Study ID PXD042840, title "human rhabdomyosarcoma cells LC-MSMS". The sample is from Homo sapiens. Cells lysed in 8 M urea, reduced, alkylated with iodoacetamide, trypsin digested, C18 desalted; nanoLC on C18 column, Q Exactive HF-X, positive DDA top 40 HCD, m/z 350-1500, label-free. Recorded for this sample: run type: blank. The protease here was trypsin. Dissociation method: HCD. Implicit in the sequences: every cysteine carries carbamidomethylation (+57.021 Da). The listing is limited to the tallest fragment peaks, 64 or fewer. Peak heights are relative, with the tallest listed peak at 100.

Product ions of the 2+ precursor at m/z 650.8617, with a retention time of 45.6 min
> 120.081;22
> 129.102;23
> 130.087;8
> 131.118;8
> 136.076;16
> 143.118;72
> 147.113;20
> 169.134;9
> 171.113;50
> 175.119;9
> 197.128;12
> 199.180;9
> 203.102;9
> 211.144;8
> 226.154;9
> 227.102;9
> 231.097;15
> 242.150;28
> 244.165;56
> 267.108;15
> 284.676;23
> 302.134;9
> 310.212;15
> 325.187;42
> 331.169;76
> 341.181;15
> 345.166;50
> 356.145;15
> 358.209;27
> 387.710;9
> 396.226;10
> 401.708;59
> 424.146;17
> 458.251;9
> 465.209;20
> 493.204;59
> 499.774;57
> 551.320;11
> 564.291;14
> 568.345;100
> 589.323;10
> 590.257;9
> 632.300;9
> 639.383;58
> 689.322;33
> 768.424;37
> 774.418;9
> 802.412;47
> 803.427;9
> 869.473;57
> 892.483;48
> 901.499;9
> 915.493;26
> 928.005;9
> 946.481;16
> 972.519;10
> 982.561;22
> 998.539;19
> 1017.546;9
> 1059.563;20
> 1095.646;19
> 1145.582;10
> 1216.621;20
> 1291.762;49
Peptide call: no confident match
Precursor neutral mass: 1299.709 Da